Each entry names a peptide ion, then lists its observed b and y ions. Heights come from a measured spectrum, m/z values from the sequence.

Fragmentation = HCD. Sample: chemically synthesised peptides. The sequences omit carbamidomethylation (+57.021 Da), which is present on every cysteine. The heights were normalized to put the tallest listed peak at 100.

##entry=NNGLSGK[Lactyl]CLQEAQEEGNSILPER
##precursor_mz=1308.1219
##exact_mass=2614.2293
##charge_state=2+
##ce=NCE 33
m/z	RelativeIntensity	annotation
175.119	49	y1
229.093	37	b2
401.214	100	y3
514.298	49	y4
1143.564	39	y10
//

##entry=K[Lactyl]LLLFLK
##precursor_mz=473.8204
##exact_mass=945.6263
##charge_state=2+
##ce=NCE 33
m/z	RelativeIntensity	annotation
147.113	49	y1
260.197	48	y2
314.207	40	b2
317.220	2	y5^2
407.265	59	y3
427.292	51	b3
520.349	35	y4
540.376	12	b4
633.433	100	y5
687.444	6	b5
746.517	43	y6
//

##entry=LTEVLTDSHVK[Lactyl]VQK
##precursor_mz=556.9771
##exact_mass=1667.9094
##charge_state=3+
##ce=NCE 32
m/z	RelativeIntensity	annotation
138.089	1	y2^2
147.113	17	y1
215.139	37	b2
275.171	11	y2
337.216	1	y5^2
344.182	9	b3
374.240	8	y3
405.745	5	y6^2
443.250	6	b4
449.261	16	y7^2
506.775	8	y8^2
548.288	3	b10^2
557.299	100	y9^2
574.356	14	y4
613.841	38	y10^2
648.346	1	b11^2
657.382	1	b6
663.375	22	y11^2
673.424	10	y5
727.896	23	y12^2
761.909	1	b13^2
778.420	17	y13^2
810.483	6	y6
859.441	1	b8
897.515	9	y7
1012.542	10	y8
1095.568	1	b10
1113.590	20	y9
1226.674	9	y10
1325.742	1	y11
//

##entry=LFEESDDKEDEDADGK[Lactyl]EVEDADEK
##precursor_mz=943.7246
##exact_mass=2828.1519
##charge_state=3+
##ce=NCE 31
m/z	RelativeIntensity	annotation
147.113	17	y1
261.160	56	b2
276.155	47	y2
390.202	24	b3
391.182	39	y3
403.182	2	y7^2
462.219	31	y4
519.245	3	b4
567.762	2	y9^2
577.246	48	y5
596.272	9	y10^2
653.786	1	y11^2
689.304	2	y12^2
706.289	43	y6
721.304	4	b6
726.786	6	b12^2
805.357	74	y7
819.818	2	b14^2
934.400	100	y8
964.426	4	b8
997.421	3	y17^2
1012.908	5	b17^2
1054.935	2	y18^2
1062.442	1	b18^2
1093.468	4	b9
1112.448	1	y19^2
1134.516	14	y9
1191.538	22	y10
1208.495	9	b10
1220.486	7	y21^2
1277.509	6	b22^2
1285.007	4	y22^2
1306.564	6	y11
1337.538	1	b11
1377.602	3	y12
1452.565	15	b12
1523.602	1	b13
1621.671	2	y14
1638.629	6	b14
1695.650	2	b15
1736.698	1	y15
1993.836	1	y17
//

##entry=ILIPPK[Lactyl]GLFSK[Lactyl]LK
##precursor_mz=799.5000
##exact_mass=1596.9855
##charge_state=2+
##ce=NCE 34
m/z	RelativeIntensity	annotation
147.113	10	y1
227.175	39	b2
260.197	5	y2
340.259	2	b3
460.313	2	y3
532.821	2	y8^2
547.345	3	y4
581.348	24	y9^2
629.874	100	y10^2
694.413	3	y5
807.497	1	y6
864.519	11	y7
1064.635	7	y8
1161.688	16	y9
1258.741	58	y10
1371.825	3	y11
//

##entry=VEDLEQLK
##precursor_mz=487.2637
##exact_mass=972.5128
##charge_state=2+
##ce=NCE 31
m/z	RelativeIntensity	annotation
147.113	23	y1
229.118	100	b2
260.197	10	y2
315.695	1	y5^2
344.145	9	b3
373.208	6	y6^2
388.255	5	y3
457.229	1	b4
517.298	10	y4
630.382	11	y5
714.330	4	b6
745.409	50	y6
827.415	1	b7
874.452	26	y7
//

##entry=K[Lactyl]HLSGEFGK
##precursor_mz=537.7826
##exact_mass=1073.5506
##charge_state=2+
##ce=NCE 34
m/z	RelativeIntensity	annotation
147.113	67	y1
204.134	46	y2
338.182	100	b2
351.203	16	y3
451.266	18	b3
480.245	10	y4
538.298	81	b4
624.299	14	y6
724.362	17	b6
737.383	20	y7
928.452	12	b8
//

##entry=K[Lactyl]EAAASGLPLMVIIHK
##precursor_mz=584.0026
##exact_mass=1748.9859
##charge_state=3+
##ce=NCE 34
m/z	RelativeIntensity	annotation
147.113	18	y1
284.172	61	y2
330.166	23	b2
397.256	38	y3
400.711	6	b8^2
401.203	29	b3
449.237	8	b9^2
472.240	21	b4
475.796	57	y8^2
510.340	26	y4
543.277	10	b5
609.408	37	y5
687.331	51	b7
740.449	96	y6
800.415	47	b8
853.533	40	y7
950.586	100	y8
1207.723	5	y11
//

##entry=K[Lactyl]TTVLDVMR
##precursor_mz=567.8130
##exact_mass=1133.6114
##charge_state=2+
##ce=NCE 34
m/z	RelativeIntensity	annotation
175.119	18	y1
302.171	18	b2
306.159	4	y2
403.219	11	b3
405.228	27	y3
502.287	1	b4
520.255	16	y4
633.339	36	y5
732.407	26	y6
833.455	100	y7
934.503	49	y8
//

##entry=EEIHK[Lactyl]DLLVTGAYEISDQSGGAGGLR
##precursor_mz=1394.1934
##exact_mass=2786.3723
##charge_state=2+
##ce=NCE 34
m/z	RelativeIntensity	annotation
175.119	58	y1
509.235	68	b4
802.417	48	y9
824.378	100	b6
937.463	98	b7
1004.476	41	y11
1050.547	84	b8
1149.615	44	b9
1409.666	29	y14
1537.724	61	y16
1638.772	90	y17
1737.840	48	y18
//

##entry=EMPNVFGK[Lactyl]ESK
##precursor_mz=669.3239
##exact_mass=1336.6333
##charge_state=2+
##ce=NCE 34
m/z	RelativeIntensity	annotation
147.113	27	y1
234.145	19	y2
261.090	7	b2
363.187	11	y3
539.282	49	y9^2
563.304	14	y4
620.325	71	y5
767.393	100	y6
866.462	49	y7
980.505	47	y8
1077.557	63	y9
//

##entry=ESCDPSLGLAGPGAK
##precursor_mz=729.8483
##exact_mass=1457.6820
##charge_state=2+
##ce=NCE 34
m/z	RelativeIntensity	annotation
147.113	15	y1
217.082	5	b2
218.150	5	y2
275.171	2	y3
372.224	21	y4
377.113	2	b3
429.246	39	y5
484.282	12	y11^2
492.139	4	b4
500.283	28	y6
613.367	8	y7
670.388	52	y8
783.472	21	y9
789.308	2	b7
870.504	21	y10
967.557	100	y11
1082.584	16	y12
1242.615	4	y13
//

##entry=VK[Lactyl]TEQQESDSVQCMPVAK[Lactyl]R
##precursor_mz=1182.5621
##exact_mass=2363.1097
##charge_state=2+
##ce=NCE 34
m/z	RelativeIntensity	annotation
175.119	33	y1
300.192	43	b2
375.235	19	y2
401.239	16	b3
446.272	28	y3
642.393	100	y5
773.434	25	y6
//